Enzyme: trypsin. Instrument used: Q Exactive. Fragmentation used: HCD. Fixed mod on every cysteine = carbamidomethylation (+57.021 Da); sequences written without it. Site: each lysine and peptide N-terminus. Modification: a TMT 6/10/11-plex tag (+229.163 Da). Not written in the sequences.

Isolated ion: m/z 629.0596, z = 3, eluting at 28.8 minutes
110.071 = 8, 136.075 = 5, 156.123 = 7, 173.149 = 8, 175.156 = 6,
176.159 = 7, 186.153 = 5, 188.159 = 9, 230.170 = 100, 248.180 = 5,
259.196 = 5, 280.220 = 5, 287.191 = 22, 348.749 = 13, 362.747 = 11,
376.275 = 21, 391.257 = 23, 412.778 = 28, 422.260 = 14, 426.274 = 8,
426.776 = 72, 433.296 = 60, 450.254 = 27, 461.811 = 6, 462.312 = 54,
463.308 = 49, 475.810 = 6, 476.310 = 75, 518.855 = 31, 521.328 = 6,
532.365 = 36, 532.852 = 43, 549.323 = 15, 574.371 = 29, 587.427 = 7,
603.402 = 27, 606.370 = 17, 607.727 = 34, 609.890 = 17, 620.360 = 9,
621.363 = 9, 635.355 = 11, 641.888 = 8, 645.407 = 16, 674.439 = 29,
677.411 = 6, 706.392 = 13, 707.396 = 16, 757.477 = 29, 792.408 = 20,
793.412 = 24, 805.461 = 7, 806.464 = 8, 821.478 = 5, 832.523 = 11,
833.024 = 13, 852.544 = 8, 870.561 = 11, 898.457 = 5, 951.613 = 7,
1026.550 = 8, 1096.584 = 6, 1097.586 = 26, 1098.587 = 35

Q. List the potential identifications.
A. KHGAVIM[+15.9949]AAVGK, probability 0.99

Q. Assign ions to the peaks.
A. 376.275 = y1; 433.296 = y2; 532.365 = y3; 603.402 = y4; 674.439 = y5; 821.478 = y6; 587.427 = b1; 362.747 = b2^2+; 391.257 = b3^2+; 852.544 = b4; 426.776 = b4^2+; 951.613 = b5; 476.310 = b5^2+; 532.852 = b6^2+; 606.370 = b7^2+; 641.888 = b8^2+; 677.411 = b9^2+; 757.477 = y6-CH4SO; 870.561 = y7-CH4SO; 607.727 = precursor-CH4SO^3+; 110.071 = Imm-H; 230.170 = intact tag